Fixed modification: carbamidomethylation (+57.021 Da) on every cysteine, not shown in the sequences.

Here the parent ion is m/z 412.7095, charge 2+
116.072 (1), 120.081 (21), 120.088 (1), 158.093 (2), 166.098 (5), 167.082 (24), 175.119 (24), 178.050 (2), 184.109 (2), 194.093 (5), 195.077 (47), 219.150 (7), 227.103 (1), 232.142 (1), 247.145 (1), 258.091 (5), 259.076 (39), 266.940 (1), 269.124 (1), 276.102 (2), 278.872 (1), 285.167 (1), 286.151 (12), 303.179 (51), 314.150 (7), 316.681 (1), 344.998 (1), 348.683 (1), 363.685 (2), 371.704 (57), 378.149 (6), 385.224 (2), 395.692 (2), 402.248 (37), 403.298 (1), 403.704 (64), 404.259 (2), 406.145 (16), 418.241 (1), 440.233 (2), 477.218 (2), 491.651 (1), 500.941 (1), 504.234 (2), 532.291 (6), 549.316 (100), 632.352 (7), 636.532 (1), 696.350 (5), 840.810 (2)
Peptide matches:
1. QM[Oxidation]FVQR (confidence 0.99)
PTMs: oxidation on M2
Chemical formula: C35H57N11O10S
Error: +4.1 ppm
Bond coverage: 5 of 5
Neutral mass: 823.404 Da
Residues whose order the peaks leave open: none
Explained peaks: 549.32 y4; 403.70 prec-H2O 2+; 303.18 y2; 259.08 b2-NH3; 402.25 y3; 175.12 y1; 120.08 imm. F; 406.15 b3-NH3; 286.15 y2-NH3; 632.35 y5-CH4SO; 219.15 int(FV-CO); 532.29 y4-NH3; 258.09 b2-H2O; 696.35 y5; 504.23 b4-H2O; 158.09 y1-NH3; 385.22 y3-NH3; 276.10 b2; 348.68 y5 2+; 285.17 y2-H2O; 316.68 y5-CH4SO 2+; 247.15 int(FV)

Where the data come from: Biological source: Homo sapiens. Proteolysis was carried out with trypsin. Fragmentation was carried out by HCD.